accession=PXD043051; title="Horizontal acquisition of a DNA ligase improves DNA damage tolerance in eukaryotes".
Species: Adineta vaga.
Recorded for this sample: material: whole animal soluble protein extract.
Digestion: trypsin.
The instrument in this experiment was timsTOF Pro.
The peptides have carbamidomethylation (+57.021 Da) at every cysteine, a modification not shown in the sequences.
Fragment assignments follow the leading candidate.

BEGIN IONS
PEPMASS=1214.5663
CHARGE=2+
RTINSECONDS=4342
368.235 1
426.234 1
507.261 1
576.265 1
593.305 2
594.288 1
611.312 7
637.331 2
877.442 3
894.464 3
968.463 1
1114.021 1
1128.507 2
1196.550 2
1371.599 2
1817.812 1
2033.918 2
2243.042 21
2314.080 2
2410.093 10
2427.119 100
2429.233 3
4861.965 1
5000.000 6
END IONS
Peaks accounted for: {"internal PLNT": 426.23, "b6-H2O": 593.31, "b6-NH3": 594.29, "b6": 611.31, "y5": 637.33, "b9-NH3": 877.44, "b9": 894.46, "y8": 968.46, "y9": 1128.51, "y11": 1371.60, "y15": 1817.81, "y19": 2243.04, "y20": 2314.08}
Best match: NAPLNTPSVYGWCTTEDAIYR [highly likely, 90%]
PTMs: only the fixed ones
Chemical formula: C107H158N28O35S
Monoisotopic mass: 2427.1165 Da
Explained intensity: 27%
Precursor neutral mass: 2427.118 Da
Residues whose order the peaks leave open: P3-T6, P7-V9, G11-W12, T14-E16, D17-R21